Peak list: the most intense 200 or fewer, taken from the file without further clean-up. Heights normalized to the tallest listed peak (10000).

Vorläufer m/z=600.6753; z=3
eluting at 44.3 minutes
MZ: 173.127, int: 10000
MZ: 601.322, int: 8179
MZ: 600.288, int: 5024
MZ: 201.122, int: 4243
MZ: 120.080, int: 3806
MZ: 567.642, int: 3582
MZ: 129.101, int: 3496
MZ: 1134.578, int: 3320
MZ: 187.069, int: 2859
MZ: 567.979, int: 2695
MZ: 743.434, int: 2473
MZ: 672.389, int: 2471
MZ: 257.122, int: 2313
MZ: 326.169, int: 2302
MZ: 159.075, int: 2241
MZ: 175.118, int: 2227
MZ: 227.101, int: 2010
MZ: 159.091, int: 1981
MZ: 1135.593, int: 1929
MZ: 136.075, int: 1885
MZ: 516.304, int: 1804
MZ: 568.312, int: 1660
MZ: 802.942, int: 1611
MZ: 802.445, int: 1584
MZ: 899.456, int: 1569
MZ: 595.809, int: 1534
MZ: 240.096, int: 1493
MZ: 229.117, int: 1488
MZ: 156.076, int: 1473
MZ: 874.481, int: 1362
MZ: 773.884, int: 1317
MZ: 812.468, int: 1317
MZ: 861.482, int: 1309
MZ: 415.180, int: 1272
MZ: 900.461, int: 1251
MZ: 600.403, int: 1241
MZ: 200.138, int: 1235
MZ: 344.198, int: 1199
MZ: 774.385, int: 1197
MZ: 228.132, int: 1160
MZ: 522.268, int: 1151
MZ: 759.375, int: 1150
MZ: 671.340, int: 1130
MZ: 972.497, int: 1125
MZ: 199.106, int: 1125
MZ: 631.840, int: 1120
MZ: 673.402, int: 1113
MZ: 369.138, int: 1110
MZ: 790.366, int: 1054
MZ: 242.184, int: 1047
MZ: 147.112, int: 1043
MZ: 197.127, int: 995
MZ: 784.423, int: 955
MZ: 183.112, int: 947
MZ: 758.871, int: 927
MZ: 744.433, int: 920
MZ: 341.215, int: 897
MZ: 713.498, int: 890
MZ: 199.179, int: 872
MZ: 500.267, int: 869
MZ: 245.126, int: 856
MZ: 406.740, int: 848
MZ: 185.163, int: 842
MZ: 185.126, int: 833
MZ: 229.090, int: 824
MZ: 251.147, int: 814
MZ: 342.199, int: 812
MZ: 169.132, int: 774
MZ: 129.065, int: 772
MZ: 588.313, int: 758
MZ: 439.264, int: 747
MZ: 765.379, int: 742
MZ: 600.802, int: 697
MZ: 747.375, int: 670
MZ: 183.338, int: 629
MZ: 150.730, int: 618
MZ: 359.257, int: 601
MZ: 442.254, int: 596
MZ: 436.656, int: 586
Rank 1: VPEVLKPYMAGVEVIR (99%)
Chemical formula: C83H138N20O22S; Monoisotopic mass: 1799.0015 Da; Error: +1.4 ppm; Intensity explained: 19%; Backbone bonds with an ion: 9 of 15; Stretches of unproven order: V1-P2, V4-L5, P7-Y8, G11-V12, E13-I15
Fragment matches: y10 at 1134.578, y7 at 743.434, y6 at 672.389, b3 at 326.169, y1 at 175.118, immonium Y at 136.075, y4 at 516.304, y14++ isotope at 802.942, y14++ at 802.445, y8 at 874.481, y11++ at 631.840, b2 at 197.127, y7 isotope at 744.433, a2 at 169.132

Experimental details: Protease used: trypsin. Setup: Orbitrap Exploris 480, HCD.